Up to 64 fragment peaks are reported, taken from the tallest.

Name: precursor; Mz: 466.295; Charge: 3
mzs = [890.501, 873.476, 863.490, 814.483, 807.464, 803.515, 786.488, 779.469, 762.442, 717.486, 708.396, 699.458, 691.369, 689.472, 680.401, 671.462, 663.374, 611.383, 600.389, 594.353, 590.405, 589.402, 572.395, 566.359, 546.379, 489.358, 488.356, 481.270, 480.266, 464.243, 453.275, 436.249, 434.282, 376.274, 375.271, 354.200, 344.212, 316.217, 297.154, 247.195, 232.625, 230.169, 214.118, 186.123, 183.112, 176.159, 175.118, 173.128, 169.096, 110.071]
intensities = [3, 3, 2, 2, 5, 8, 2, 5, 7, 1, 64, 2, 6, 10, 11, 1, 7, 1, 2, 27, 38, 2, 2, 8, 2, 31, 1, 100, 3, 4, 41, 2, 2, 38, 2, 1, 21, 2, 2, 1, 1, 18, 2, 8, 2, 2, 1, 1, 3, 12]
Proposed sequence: [+229.1629]-NHLNVTLK[+229.1629] (0.99)
Mods: a TMT 6/10/11-plex tag on the N-terminus and a TMT 6/10/11-plex tag on K8
Molecular formula: C57[13C]8H111N15[15N]2O16
Theoretical neutral mass: 1395.8604 Da
Explained intensity: 90%
Backbone bonds with an ion: 7 of 7
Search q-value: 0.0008
Neutral mass: 1395.863 Da
Order not fixed by the main ion series: none
Peak labels:
ion	m/z
y1	376.274
y2	489.358
y3	590.405
y4	689.472
y5	803.515
b1	344.212
b2	481.270
b3	594.353
b4	708.396
b5	807.464
y3-H2O	572.395
y4-H2O	671.462
y5-NH3	786.488
b2-NH3	464.243
b2-NH3²⁺	232.625
b4-NH3	691.369
b6-H2O	890.501
a1	316.217
a2	453.275
a3	566.359
a4	680.401
a5	779.469
int. NV-CO	186.123
int. NV	214.118
imm. H	110.071
tag ion	230.169

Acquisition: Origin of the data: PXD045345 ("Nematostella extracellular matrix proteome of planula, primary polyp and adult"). In terms of species, the sample is from Nematostella vectensis. The sample: material: decellularized mesoglea (extracellular matrix). Protease for the digest: trypsin. The data come from Q Exactive.